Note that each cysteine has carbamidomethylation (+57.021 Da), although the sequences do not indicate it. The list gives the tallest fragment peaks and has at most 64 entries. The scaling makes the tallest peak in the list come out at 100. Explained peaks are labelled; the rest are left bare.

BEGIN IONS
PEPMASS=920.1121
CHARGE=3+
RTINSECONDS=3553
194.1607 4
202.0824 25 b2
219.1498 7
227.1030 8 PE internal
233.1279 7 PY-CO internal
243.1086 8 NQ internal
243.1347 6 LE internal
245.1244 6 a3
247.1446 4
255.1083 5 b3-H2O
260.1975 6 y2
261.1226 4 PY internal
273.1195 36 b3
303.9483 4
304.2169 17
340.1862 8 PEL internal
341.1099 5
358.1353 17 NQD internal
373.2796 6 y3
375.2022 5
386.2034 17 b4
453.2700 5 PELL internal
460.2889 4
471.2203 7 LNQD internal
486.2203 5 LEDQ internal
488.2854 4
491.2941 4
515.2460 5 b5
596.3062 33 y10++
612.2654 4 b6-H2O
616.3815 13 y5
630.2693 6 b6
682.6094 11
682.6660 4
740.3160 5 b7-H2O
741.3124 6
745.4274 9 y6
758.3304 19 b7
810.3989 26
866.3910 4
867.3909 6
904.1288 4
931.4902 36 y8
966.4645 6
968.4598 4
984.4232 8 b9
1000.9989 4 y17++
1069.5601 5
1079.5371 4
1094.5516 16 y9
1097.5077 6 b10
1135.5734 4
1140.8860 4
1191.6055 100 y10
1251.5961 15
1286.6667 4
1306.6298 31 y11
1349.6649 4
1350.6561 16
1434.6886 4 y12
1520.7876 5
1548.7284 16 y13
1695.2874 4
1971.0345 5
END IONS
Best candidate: NSALEDQPELLNQDPYGEEGWLIK
Reliability: 0.99
Lower-ranked matches: none
Molecular formula: C122H184N30O43
Error: +0.4 ppm
Bonds covered: 18 of 23
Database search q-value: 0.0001
Protein match: Glycine cleavage system H protein (gcvH, P73560)
Residues: 82-105
Species: Synechocystis sp.
Measured neutral mass: 2757.314 Da
Order not fixed by the main ion series: N1-S2, P8-E9, G17-E18, G20-W21, I23-K24

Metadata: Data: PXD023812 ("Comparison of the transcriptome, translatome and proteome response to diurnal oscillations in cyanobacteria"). Species sampled: Synechocystis sp. PCC 6803 substr. GT-I. Sample conditions: strain: PCC 6803 substrain GT-I; material: cells; medium: BG-11; setting: turbidostat photobioreactor, artificial day-night light regime, 7% CO2. Proteins were subjected to digestion with trypsin. Mass spectrometer: Q Exactive HF. Fragmentation method: HCD.